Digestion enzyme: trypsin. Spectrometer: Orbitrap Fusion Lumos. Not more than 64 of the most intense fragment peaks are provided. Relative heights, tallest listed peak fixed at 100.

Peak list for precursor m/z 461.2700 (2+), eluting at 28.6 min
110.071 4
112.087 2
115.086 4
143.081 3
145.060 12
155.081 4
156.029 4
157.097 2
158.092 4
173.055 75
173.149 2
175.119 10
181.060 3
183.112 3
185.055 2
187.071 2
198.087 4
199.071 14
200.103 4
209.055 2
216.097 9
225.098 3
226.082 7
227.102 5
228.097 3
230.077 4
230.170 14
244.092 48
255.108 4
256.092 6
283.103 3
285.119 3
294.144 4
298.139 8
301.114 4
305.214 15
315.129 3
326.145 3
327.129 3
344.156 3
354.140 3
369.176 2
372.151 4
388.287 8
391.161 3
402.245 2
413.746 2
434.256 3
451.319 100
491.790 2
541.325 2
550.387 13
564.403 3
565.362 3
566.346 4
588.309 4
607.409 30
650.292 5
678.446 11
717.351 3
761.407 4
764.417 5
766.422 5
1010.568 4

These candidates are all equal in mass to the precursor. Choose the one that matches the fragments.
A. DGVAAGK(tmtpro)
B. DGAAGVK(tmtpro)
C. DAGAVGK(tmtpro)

Candidate B: DGAAGVK(tmtpro). Count of matched b and y ions: 2 for A, 8 for B and 6 for C.

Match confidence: good
Matched peaks:
* 115.086 = int AA-CO
* 143.081 = int AA
* 145.060 = a2
* 157.097 = int GV
* 173.055 = b2
* 200.103 = int GAA
* 216.097 = a3
* 226.082 = b3-H2O
* 244.092 = b3
* 305.214 = tag ion
* 315.129 = b4
* 344.156 = a5
* 354.140 = b5-H2O
* 372.151 = b5
* 451.319 = y1
* 550.387 = y2
* 607.409 = y3
* 678.446 = y4